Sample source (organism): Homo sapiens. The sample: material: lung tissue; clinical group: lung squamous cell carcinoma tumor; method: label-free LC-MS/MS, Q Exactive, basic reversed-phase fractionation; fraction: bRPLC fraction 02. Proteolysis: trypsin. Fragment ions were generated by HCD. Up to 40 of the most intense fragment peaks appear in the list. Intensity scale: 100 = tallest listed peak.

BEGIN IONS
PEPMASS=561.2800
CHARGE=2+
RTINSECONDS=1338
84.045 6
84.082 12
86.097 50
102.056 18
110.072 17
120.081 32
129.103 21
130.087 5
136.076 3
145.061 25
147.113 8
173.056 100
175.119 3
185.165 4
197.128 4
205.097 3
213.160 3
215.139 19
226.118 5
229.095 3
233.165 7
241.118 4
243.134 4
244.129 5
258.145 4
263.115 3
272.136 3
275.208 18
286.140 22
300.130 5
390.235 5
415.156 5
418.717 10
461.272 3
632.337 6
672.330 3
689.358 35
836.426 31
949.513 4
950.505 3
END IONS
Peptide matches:
1. (+43.01)-EIFGGNADKK, 90%
Modifications: carbamylation on the N-terminus
Precursor mass error: -5.2 ppm
Explained intensity: 84%
Organism: Homo sapiens
Neutral mass: 1120.545 Da
Order taken from the database: G5-N6
Interpreted peaks: 84.045 = imm(E-H2O), 84.082 = imm(K-NH3), 86.097 = imm(L/I), 102.056 = imm(E), 120.081 = imm(F), 129.103 = y1-H2O, 130.087 = y1-NH3, 145.061 = a1, 147.113 = y1, 173.056 = b1, 205.097 = internal FG, 229.095 = internal GGN, 244.129 = internal DK, 258.145 = a2, 275.208 = y2, 286.140 = b2, 300.130 = internal GGNA, 390.235 = y3, 418.717 = y8++, 461.272 = y4, 632.337 = y6, 672.330 = y7-NH3, 689.358 = y7, 836.426 = y8, 949.513 = y9